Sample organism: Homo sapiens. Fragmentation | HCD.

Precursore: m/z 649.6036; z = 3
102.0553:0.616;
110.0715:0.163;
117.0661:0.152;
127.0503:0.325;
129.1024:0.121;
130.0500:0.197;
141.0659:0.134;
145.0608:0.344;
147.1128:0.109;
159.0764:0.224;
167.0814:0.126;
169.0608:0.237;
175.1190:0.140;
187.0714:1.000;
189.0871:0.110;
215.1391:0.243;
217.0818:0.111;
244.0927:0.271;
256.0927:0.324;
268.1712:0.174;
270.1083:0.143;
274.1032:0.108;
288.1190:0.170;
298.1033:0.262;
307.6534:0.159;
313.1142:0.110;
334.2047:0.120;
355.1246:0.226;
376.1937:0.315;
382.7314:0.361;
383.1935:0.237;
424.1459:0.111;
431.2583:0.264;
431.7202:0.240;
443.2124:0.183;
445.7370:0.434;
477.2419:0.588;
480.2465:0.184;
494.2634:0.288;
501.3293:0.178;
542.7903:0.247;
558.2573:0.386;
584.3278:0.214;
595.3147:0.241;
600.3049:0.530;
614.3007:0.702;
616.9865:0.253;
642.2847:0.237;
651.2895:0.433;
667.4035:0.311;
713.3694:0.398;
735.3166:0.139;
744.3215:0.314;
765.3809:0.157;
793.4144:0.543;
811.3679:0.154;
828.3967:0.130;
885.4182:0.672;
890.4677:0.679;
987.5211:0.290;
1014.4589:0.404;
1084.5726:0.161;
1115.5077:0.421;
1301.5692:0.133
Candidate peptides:
* GSEGEGEGETEGDVHTSNR	0.99
Theoretical neutral mass: 1945.7886 Da | Precursor error: +0.2 ppm | Explained intensity: 57% | Protein: E3 ubiquitin-protein ligase UBR4 (UBR4, Q5T4S7) | Location: 2951-2969 | Species: Homo sapiens | Neutral mass: 1945.789 Da
Assigned peaks: imm. E at 102.0553, imm. H at 110.0715, a2 at 117.0661, b2-H2O at 127.0503, b2 at 145.0608, int EG-CO at 159.0764, int EG-H2O at 169.0608, y1 at 175.1190, int EG at 187.0714, int TS at 189.0871, int SE at 217.0818, int GEG at 244.0927, b3-H2O at 256.0927, int GET-H2O at 270.1083, b3 at 274.1032, int GET at 288.1190, y5^2 at 307.6534, b4-H2O at 313.1142, y3 at 376.1937, y8^2 at 443.2124, y4 at 477.2419, y10^2 at 558.2573, y5 at 614.3007, y12-H2O^2 at 642.2847, y12^2 at 651.2895, y6 at 713.3694, y14-H2O^2 at 735.3166, y14^2 at 744.3215, y7-NH3 at 811.3679, y7 at 828.3967, y8 at 885.4182, y9 at 1014.4589, y10 at 1115.5077, y12 at 1301.5692